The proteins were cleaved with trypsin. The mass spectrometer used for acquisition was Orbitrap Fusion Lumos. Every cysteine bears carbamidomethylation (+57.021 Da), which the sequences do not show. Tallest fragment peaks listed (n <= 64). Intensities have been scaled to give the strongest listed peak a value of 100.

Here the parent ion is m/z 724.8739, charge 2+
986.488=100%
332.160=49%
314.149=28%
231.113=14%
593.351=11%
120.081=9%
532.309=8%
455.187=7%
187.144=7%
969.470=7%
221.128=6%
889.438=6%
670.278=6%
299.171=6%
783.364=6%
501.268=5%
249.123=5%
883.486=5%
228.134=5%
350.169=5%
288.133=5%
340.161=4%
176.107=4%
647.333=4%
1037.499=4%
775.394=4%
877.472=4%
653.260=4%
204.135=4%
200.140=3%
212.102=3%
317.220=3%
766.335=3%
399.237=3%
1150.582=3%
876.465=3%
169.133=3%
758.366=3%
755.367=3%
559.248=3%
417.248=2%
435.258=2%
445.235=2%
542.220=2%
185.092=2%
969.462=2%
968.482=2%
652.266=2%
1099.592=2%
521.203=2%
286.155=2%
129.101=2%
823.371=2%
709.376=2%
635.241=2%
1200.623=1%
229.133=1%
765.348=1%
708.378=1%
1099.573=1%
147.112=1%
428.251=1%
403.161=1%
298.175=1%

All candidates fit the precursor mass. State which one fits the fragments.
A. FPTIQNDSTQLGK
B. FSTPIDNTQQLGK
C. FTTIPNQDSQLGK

Option: C; peptide: FTTIPNQDSQLGK.

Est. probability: 99%
Labelled peaks: 986.488: y9, 332.160: b3-H2O, 231.113: b2-H2O, 120.081: imm. F, 532.309: y5, 455.187: internal PNQD, 221.128: a2, 889.438: y8, 670.278: internal PNQDSQ, 299.171: internal QLG, 249.123: b2, 350.169: b3, 340.161: internal PNQ, 647.333: y6, 775.394: y7, 204.135: y2, 212.102: internal PN, 317.220: y3, 758.366: y7-NH3, 542.220: internal PNQDS, 969.462: y9-NH3, 968.482: y9-H2O, 129.101: y1-H2O, 1200.623: y11, 1099.573: y10, 147.112: y1, 428.251: y4-NH3